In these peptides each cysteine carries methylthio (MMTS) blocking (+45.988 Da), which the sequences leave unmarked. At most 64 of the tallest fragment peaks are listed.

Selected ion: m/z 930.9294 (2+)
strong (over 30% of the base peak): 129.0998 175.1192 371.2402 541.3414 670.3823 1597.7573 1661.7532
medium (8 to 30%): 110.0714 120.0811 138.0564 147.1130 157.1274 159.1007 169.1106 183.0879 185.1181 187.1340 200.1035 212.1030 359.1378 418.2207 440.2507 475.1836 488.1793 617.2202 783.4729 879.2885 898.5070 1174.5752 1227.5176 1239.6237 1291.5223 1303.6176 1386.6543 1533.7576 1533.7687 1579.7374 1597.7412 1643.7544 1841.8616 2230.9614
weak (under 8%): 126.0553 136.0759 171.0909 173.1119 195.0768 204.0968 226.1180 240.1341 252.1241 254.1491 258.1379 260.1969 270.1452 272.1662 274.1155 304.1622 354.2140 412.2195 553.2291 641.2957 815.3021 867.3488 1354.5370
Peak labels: 175.12 = y(1)+, 200.10 = b(2)+, 354.21 = y(3)-NH3+, 359.14 = PNM(ox) internal, 371.24 = y(3)+, 488.18 = PNM(ox)E internal, 541.34 = y(5)+, 617.22 = PNM(ox)EE internal, 670.38 = y(6)+, 783.47 = y(7)+, 898.51 = y(8)+, 1174.58 = y(10)+, 1239.62 = y(11)-CH4SO+, 1303.62 = y(11)+, 1386.65 = y(12)-CH4SO+, 1597.76 = y(14)-CH4SO+, 1643.75 = y(14)-H2O+, 1661.75 = y(14)+
Match: AQPNM(ox)EEM(ox)DIEGIPVR (prob. 0.99)
Mods: oxidation on M5 and oxidation on M8
Chemical formula: C76H125N21O29S2
Mass error: +2.6 ppm
Explained intensity: 54%
Bond coverage: 9 of 15
Protein match: Zonadhesin (EOD39_17202, A0A444V3Z8)
Residues: 172-187
Residues the ladder does not order: A1-Q2, P3-M5, E7-M8, G12-I13, P14-V15

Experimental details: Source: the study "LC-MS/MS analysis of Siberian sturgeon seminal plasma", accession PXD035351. Source organism: Acipenser baerii. The sample was digested using trypsin. Tandem mass spectra were obtained on Orbitrap Exploris 480.